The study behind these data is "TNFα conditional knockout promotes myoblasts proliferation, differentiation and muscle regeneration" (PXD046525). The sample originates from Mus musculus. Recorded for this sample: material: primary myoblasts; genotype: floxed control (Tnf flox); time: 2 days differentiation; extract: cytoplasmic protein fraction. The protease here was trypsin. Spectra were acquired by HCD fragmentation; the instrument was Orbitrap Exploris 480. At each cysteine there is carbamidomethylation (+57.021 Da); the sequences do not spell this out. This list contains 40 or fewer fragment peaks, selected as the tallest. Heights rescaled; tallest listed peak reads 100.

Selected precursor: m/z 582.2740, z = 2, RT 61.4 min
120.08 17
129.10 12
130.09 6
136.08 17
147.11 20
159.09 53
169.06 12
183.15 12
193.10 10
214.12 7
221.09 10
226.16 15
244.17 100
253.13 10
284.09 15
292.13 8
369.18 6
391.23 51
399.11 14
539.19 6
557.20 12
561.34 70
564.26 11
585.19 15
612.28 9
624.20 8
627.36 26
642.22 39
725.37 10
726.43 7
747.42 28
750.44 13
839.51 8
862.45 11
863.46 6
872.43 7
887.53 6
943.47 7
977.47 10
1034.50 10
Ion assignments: y1 +K = 147.11; y2 +P = 244.17; y3 +F = 391.23; y5 +GI = 561.34; y6 +W = 747.42; y7 +D = 862.45; y8 +D = 977.47; y9 +G = 1034.50; y1-H2O = 129.10; y1-NH3 = 130.09; y2-H2O = 226.16; b2-H2O = 169.06; b3-H2O = 284.09; b4-H2O = 399.11; b5-H2O = 585.19; b6-H2O = 642.22; imm. F = 120.08; imm. W = 159.09
First choice: EGDDWGIFPK (99%)
Chemical formula: C54H74N12O17; Calculated mass: 1162.5295 Da; Precursor error: +3.4 ppm; Intensity explained: 70%; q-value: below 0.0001; Organism: Mus musculus